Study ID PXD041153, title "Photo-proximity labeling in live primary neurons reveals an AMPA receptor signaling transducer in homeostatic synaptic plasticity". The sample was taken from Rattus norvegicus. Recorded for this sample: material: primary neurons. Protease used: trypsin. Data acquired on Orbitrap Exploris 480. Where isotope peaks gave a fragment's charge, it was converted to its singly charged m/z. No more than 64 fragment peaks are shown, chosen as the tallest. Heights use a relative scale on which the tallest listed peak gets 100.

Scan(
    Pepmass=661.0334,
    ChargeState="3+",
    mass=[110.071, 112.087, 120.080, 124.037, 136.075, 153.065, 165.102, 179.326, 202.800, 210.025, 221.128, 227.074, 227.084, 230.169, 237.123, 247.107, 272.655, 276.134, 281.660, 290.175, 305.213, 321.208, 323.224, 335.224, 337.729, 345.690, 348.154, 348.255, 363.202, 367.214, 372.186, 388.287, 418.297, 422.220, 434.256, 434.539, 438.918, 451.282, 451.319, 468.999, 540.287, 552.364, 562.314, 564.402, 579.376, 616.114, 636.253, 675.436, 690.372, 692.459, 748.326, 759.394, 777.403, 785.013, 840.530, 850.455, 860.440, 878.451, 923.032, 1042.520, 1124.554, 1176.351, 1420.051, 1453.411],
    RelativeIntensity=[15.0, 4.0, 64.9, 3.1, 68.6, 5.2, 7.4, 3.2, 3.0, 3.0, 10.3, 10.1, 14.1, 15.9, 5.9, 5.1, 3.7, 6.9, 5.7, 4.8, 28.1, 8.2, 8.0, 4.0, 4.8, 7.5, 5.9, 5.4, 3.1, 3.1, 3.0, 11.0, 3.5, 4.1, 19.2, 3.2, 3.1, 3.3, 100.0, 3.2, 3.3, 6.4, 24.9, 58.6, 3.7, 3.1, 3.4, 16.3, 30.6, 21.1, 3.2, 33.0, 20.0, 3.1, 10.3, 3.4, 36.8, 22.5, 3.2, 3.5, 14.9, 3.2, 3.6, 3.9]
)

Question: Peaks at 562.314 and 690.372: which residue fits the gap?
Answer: The gap comes to 128.058. The residue that fits is glutamine (Q), residue mass 128.059.

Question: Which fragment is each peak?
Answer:
120.08,imm(F)
136.08,imm(Y)
276.13,internal-FQ
305.21,tag ion
434.26,b1+
451.32,y1+
562.31,b2+
564.40,y2+
675.44,y3-NH3+
690.37,b3+
692.46,y3+
759.39,b4-H2O+
777.40,b4+
850.46,a5+
860.44,b5-H2O+
878.45,b5+
1124.55,b7-H2O+

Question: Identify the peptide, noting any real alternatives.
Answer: [TMTpro]-EQQSTYTFQLK[TMTpro]
Posterior probability: 99%

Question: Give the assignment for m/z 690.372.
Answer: Peak m/z 690.372 -> b3+: the first 3 residues (EQQ), charge 1+.